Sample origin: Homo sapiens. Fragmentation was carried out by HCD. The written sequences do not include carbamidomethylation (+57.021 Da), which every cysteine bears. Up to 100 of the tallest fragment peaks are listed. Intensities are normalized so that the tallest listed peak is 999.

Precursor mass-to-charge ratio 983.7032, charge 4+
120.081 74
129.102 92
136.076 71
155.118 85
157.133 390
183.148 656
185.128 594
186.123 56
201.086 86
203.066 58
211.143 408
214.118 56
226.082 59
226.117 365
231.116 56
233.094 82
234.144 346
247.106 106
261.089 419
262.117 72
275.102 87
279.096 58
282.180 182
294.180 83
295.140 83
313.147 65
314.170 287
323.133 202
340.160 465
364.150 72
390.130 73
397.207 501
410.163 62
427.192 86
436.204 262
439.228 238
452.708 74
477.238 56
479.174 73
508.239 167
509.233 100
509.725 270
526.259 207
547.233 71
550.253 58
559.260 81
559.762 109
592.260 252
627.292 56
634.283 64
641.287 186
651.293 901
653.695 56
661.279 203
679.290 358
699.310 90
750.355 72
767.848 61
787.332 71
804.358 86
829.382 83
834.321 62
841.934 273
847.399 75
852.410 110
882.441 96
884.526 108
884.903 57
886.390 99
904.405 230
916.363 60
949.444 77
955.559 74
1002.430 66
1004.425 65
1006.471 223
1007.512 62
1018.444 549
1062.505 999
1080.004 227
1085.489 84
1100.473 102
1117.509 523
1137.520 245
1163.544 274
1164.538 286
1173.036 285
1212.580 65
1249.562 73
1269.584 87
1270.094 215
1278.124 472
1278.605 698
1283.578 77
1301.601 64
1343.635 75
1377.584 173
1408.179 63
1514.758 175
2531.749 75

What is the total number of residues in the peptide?
A total of 35 residues.

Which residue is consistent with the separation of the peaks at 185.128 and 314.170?
The step is 129.042; glutamate (E) has residue mass 129.043 and matches it.

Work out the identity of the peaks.
1062.505 = y(10); 651.293 = y(6); 183.148 = internal PL-CO; 185.128 = b(2); 1018.444 = b(9); 1117.509 = b(10); 397.207 = internal PLAD; 1278.124 = y(23)++; 340.160 = internal PQN; 261.089 = internal ME; 211.143 = internal PL; 157.133 = a(2); 226.117 = internal PQ; 679.290 = b(6); 234.144 = y(2); 314.170 = b(3); 1164.538 = y(21)-NH3++; 1173.036 = y(21)++; 1163.544 = y(11); 436.204 = y(4); 592.260 = b(5); 1137.520 = y(20)++; 439.228 = internal PQNV; 904.405 = b(8); 1080.004 = y(19)++; 1006.471 = y(18)++; 1270.094 = y(23)-NH3++ M+1; 661.279 = b(6)-H2O; 282.180 = internal PLA; 1377.584 = b(12); 852.410 = y(23)+++; 1100.473 = b(10)-NH3; 886.390 = b(8)-H2O; 129.102 = y(1)-H2O; 699.310 = internal PQNVME; 1269.584 = y(23)-NH3++; 427.192 = internal SPQN; 201.086 = internal AE; 295.140 = internal SPQ-H2O; 233.094 = internal ME-CO; 1283.578 = y(12)-NH3; 949.444 = y(17)++; 120.081 = imm(F); 479.174 = internal AEYD; 750.355 = y(7); 262.117 = internal FN; 364.150 = internal AEY; 136.076 = imm(Y); 547.233 = y(5)-NH3; 313.147 = internal SPQ; 279.096 = internal YD; 203.066 = internal DS; 231.116 = internal VM; 214.118 = internal NV; 477.238 = b(4); 186.123 = internal NV-CO

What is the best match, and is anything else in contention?
IAEYDSPQNVMEPLADFNLQNNQHTPNTVSQSDSK (secure, 99%)

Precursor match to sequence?
From the calculated m/z, 983.7064, an error of -3.3 ppm follows.

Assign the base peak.
The ion observed at m/z 1062.505 is y(10). It represents the last 10 residues (PNTVSQSDSK), charge 1+.

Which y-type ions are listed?
y2, y4, y6, y7, y10, y11, y17, y18, y19, y20, y21 and y23.

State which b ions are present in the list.
b2, b3, b4, b5, b6, b8, b9, b10 and b12.